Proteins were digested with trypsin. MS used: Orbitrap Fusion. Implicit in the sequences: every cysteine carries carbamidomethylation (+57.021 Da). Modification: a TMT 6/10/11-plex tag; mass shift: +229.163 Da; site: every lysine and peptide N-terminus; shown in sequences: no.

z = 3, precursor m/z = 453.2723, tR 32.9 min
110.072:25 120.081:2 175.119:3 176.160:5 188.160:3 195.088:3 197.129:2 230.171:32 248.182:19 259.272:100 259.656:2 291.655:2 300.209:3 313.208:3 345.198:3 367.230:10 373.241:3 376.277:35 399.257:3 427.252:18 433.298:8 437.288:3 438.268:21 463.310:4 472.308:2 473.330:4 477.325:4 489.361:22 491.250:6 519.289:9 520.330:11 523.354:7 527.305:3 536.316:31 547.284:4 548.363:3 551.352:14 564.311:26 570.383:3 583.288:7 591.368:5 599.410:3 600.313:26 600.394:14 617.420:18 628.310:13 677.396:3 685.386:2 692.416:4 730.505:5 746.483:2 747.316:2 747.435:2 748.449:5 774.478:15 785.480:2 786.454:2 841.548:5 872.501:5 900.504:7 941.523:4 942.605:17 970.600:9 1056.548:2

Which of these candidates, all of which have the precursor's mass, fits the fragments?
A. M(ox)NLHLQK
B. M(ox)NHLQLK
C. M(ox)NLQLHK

Answer: B

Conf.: 99%
Peak identities: 376.277: y_1, 230.171: tag ion, 564.311: b_3-CH4SO, 600.313: a_3, 110.072: H immonium, 489.361: y_2, 427.252: b_2-CH4SO, 617.420: y_3, 600.394: y_3-NH3, 628.310: b_3, 491.250: b_2, 730.505: y_4, 599.410: y_3-H2O, 677.396: b_4-CH4SO